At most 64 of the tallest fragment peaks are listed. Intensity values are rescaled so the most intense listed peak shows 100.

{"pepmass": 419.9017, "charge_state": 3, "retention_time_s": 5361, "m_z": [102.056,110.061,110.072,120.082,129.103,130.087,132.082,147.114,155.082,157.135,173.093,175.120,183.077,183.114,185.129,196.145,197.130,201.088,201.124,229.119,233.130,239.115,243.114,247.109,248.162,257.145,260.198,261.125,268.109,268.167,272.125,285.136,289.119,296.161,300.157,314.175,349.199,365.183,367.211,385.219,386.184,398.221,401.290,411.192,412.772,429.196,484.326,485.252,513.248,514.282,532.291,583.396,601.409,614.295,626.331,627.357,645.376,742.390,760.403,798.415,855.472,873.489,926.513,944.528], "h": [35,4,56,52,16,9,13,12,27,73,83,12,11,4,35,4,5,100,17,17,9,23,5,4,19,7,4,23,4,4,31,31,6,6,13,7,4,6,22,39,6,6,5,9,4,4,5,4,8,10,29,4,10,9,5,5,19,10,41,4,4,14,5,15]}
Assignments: y1 +K = 147.114 | y2 +T = 248.162 | y3 +H = 385.219 | y4 +F = 532.291 | y5 +I = 645.376 | y6 +D = 760.403 | y8 +AL = 944.528 | b2 +IA = 185.129 | b3 +E = 314.175 | y1-H2O = 129.103 | y1-NH3 = 130.087 | y3-H2O = 367.211 | y4-H2O = 514.282 | y6-H2O = 742.390 | y8-H2O = 926.513 | b3-H2O = 296.161 | b8-H2O = 855.472 | a2 = 157.135 | internal AE-CO = 173.093 | internal AE-H2O = 183.077 | internal AE = 201.088 | internal LD-CO = 201.124 | internal LD = 229.119 | internal HT = 239.115 | internal AEA = 272.125 | internal FH = 285.136 | internal ALD = 300.157 | internal FHT = 386.184 | internal IFH = 398.221 | internal DIFH = 513.248 | Imm-E = 102.056 | Imm-H = 110.072 | Imm-F = 120.082
Top hit: IAEALDIFHTK
How sure: confident, 99%
Bond coverage: 8 of 10
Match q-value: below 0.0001
Protein: Fructose-bisphosphate aldolase (FBA1, Q9URB4)
Taxon: Candida albicans
Observed mass: 1256.683 Da
Order taken from the database: I1-A2, A4-L5

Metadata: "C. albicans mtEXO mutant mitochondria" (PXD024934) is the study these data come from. organism=Candida albicans. Sample details: material: isolated mitochondria; extract: FASP trypsin digest. Digested with trypsin. Spectra were acquired by HCD fragmentation; the instrument was LTQ Orbitrap Elite.